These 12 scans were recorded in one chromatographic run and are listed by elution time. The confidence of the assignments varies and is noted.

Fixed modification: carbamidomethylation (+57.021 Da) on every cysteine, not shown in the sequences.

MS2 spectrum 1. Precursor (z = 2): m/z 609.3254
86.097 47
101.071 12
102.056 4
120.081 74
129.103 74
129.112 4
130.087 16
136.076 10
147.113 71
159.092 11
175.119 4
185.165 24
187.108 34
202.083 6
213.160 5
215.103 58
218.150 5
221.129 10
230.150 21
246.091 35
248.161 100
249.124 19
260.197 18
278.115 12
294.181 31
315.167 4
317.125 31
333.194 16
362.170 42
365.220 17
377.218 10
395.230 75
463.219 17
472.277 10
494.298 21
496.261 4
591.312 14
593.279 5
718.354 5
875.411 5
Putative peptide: no confident match

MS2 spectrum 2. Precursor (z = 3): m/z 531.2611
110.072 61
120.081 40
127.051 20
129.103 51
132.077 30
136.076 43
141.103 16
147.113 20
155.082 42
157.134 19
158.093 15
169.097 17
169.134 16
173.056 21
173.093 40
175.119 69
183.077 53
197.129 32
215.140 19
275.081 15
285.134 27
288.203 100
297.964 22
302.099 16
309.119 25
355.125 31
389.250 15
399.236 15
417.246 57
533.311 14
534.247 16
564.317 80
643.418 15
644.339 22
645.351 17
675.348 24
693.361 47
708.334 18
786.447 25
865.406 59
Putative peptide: unidentified

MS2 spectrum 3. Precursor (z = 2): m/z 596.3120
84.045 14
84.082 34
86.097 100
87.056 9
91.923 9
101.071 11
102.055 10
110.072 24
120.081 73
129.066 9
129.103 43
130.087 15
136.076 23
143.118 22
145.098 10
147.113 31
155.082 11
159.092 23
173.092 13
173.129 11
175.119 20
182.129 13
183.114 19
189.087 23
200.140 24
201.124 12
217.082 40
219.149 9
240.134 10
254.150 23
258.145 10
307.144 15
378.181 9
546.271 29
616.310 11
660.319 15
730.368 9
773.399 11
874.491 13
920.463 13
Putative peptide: ATVFLNPAACK
Confidence: 0.99
Backbone bonds with an ion: 8 of 10
Species: Mus musculus
What each peak is: 84.082 -> K-NH3 immonium, 86.097 -> L/I immonium, 87.056 -> N immonium, 120.081 -> F immonium, 129.103 -> y1-H2O, 130.087 -> y1-NH3, 145.098 -> a2, 147.113 -> y1, 155.082 -> b2-H2O, 173.092 -> b2, 173.129 -> internal TV-CO, 183.114 -> internal TV-H2O, 201.124 -> internal TV, 240.134 -> internal PAA, 254.150 -> b3-H2O, 307.144 -> y2, 378.181 -> y3, 546.271 -> y5, 660.319 -> y6, 773.399 -> y7, 920.463 -> y8

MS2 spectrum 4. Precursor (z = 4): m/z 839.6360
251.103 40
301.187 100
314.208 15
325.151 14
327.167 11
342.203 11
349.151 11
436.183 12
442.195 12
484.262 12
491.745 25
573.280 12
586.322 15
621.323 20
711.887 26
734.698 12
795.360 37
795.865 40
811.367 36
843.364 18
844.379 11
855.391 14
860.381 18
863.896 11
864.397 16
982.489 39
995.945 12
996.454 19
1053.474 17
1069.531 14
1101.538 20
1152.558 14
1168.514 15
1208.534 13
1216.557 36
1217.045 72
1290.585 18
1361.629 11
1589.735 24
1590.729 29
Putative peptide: unidentified

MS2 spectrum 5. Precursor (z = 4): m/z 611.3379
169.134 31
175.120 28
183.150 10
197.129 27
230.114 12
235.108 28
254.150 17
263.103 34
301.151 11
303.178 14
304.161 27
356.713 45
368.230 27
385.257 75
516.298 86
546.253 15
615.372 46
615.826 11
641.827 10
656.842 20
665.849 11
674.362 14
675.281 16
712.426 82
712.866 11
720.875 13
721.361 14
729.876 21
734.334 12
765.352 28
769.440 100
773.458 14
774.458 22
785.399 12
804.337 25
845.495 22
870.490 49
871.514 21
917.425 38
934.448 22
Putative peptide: KGDSSAEELKLATQLTGPVMPIR via the M+1 peak
Confidence: 0.90
Backbone bonds with an ion: 13 of 22
What each peak is: 169.134 -> internal PV-CO, 175.120 -> y1, 197.129 -> internal PV, 230.114 -> internal TQ, 254.150 -> internal GPV, 301.151 -> b3, 356.713 -> y6^2, 368.230 -> y3-NH3, 385.257 -> y3, 516.298 -> y4, 546.253 -> b6, 615.372 -> y5, 656.842 -> b13-H2O^2, 665.849 -> b13^2, 712.426 -> y6, 720.875 -> b14-H2O^2, 721.361 -> b14-NH3^2, 729.876 -> b14^2, 769.440 -> y7, 804.337 -> b8, 870.490 -> y8, 917.425 -> b9

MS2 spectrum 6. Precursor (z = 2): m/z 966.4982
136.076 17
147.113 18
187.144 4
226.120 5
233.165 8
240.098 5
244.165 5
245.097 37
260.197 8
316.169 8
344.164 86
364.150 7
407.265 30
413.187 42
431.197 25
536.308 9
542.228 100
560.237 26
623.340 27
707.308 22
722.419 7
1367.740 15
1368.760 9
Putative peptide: none found

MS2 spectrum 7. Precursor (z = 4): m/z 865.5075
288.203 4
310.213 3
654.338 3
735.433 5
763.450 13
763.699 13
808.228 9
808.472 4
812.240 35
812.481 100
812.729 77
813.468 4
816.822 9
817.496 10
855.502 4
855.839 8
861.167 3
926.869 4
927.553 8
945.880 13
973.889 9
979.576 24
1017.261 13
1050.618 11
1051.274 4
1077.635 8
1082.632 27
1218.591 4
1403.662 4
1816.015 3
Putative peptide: no reliable match

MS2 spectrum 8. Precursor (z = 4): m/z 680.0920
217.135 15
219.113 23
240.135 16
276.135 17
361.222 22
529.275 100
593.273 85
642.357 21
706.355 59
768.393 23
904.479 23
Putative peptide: FAGLSLMQLHELLEDDAQLGDM[Oxidation]VR
Confidence: 0.60
What each peak is: 219.113 -> b2, 276.135 -> b3, 529.275 -> y5-CH4SO, 593.273 -> y5, 642.357 -> y6-CH4SO, 706.355 -> y6

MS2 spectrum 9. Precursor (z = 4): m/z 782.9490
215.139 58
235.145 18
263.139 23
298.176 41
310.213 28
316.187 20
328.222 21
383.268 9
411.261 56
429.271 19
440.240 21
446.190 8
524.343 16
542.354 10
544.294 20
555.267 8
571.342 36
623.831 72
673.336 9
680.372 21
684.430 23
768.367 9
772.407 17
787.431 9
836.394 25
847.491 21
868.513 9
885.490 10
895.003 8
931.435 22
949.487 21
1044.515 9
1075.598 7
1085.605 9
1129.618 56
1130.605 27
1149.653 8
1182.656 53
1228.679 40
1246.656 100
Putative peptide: KVTEILTTAGDVITLTIIPTVIYEHM[Oxidation]IK
Confidence: 0.90
Backbone bonds with an ion: 11 of 27
Species: Mus musculus
What each peak is: 215.139 -> internal LT, 298.176 -> internal PTV, 310.213 -> internal ILT-H2O, 316.187 -> internal LTT, 328.222 -> internal ILT, 411.261 -> internal IPTV, 429.271 -> internal ILTT, 544.294 -> y4, 571.342 -> b5, 623.831 -> y10^2, 673.336 -> y5, 680.372 -> y11^2, 684.430 -> b6, 787.431 -> y13^2, 836.394 -> y6, 868.513 -> b8-H2O, 885.490 -> y15-H2O^2, 949.487 -> y7, 1085.605 -> y9-CH4SO, 1129.618 -> b11, 1182.656 -> y10-CH4SO, 1228.679 -> b12, 1246.656 -> y10

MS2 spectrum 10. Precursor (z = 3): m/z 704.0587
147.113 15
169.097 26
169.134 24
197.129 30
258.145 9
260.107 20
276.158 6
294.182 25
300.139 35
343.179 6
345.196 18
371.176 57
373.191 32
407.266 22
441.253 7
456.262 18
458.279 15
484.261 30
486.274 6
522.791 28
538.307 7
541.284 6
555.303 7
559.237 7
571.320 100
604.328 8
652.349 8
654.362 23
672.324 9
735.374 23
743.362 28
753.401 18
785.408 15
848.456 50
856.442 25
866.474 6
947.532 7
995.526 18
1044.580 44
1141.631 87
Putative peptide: IGMAIPAMAIPPVIMNTLEK
Confidence: 0.99
Backbone bonds with an ion: 13 of 19
Species: Mus musculus
What each peak is: 147.113 -> y1, 169.097 -> internal PA, 169.134 -> internal PV-CO, 197.129 -> internal PV, 258.145 -> y2-H2O, 260.107 -> internal GMA, 276.158 -> y2, 294.182 -> internal PPV, 300.139 -> internal PAM, 345.196 -> a4, 371.176 -> internal PAMA, 373.191 -> b4, 407.266 -> internal IPPV, 441.253 -> internal PVIM, 458.279 -> a5, 484.261 -> internal PAMAI, 486.274 -> b5, 522.791 -> y9^2, 538.307 -> internal PPVIM, 571.320 -> y10^2, 604.328 -> y5, 652.349 -> internal PPVIMN, 654.362 -> b7, 735.374 -> y6, 785.408 -> b8, 848.456 -> y7, 856.442 -> b9, 947.532 -> y8, 1044.580 -> y9, 1141.631 -> y10

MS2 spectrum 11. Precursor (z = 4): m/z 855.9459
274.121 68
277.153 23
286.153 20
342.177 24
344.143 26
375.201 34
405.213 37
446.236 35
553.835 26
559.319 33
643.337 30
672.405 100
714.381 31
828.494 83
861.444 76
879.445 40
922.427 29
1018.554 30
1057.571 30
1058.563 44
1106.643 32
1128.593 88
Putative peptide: no confident match

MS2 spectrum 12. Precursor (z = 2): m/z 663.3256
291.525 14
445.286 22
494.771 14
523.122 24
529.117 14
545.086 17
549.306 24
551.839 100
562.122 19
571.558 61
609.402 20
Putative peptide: GEPGAPGEEGLQGK
Confidence: 0.50
What each peak is: 445.286 -> y4

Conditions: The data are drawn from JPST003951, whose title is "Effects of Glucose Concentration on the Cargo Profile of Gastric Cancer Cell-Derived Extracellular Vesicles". Source species: Mus musculus. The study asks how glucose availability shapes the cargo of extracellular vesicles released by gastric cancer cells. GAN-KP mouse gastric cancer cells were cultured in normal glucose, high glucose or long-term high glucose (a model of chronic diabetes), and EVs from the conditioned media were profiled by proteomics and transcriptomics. EVs isolated from conditioned media of GAN-KP cells; proteins analysed by LC-MS/MS on a Q Exactive and searched against SwissProt Mus musculus. Sample conditions: strain: GAN-KP gastric cancer cells; material: extracellular vesicles from conditioned medium. The protein sample was treated with trypsin for digestion. Acquired on Q Exactive.